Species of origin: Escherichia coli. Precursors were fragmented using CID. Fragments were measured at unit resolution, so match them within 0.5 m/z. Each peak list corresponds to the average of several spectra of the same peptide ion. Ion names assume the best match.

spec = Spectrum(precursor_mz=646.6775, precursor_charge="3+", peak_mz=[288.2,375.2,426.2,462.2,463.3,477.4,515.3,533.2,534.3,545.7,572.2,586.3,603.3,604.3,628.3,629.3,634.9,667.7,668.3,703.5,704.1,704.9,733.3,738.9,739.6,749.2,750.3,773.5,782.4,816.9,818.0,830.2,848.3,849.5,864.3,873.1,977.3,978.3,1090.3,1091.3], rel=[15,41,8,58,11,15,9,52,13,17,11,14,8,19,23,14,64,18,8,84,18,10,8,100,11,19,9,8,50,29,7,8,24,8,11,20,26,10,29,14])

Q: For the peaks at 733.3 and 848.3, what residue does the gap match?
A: Difference 115.0, in line with aspartate (D) (residue mass 115.0).

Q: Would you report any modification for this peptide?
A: Yes. What should be reported: cyclisation to pyroglutamate on Q1.

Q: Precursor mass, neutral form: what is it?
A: 1937.011 Da, from (m/z − 1.00728) × 3.

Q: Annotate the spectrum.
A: 288.2 y2 | 375.2 y3 | 462.2 y4 | 533.2 y5 | 604.3 y6 | 733.3 y7 | 848.3 y8 | 572.2 y16^3+ | 749.2 b7 | 864.3 b8 | 977.3 b9 | 545.7 b10^2+ | 603.3 b11^2+ | 667.7 b12^2+ | 703.5 b13^2+ | 738.9 b14^2+ | 782.4 b15^2+ | 773.5 b15-H2O^2+ | 816.9 b16-H2O^2+ | 586.3 y6-H2O or y11-H2O^2+ | 463.3 y4 M+1 | 534.3 y5 M+1 | 750.3 b7 M+1 | 978.3 b9 M+1

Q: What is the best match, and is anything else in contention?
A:
- Q(pyro)LPDKAIDLIDEAASSIR (99%)

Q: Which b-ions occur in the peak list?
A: b7, b8, b9, b10, b11, b12, b13, b14 and b15.

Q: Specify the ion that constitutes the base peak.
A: m/z 738.9 is labelled b14^2+, which refers to the first 14 residues (QLPDKAIDLIDEAA), charge 2+.